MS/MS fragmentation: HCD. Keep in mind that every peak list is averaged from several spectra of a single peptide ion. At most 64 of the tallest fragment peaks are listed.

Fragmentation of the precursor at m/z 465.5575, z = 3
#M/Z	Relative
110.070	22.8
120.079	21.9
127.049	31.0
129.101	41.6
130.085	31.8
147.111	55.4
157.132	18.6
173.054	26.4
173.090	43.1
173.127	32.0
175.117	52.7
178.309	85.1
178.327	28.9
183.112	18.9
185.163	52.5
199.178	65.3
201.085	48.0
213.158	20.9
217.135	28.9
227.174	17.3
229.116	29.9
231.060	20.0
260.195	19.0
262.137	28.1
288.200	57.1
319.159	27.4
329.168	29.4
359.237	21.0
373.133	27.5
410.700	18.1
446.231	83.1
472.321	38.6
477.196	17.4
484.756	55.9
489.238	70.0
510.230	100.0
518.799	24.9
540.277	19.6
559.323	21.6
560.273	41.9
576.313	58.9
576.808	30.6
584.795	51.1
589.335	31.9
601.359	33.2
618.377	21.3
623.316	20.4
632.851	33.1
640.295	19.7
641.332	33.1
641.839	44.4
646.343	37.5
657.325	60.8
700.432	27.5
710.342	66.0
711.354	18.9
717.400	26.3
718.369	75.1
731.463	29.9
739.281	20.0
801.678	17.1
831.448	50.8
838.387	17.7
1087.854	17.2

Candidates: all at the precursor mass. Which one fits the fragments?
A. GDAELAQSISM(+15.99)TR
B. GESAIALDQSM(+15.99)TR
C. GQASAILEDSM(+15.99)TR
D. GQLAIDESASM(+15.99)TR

A, namely GDAELAQSISM(+15.99)TR. b and y ions matched: 6 for A, 2 for B, 2 for C and 2 for D.

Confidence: very strong
Matched peaks:
175.12  y1
510.23  y4
623.32  y5
710.34  y6
173.05  b2
373.13  b4
446.23  y4-CH4SO
559.32  y5-CH4SO
646.34  y6-CH4SO
410.70  y7-H2O++
711.35  y6 iso1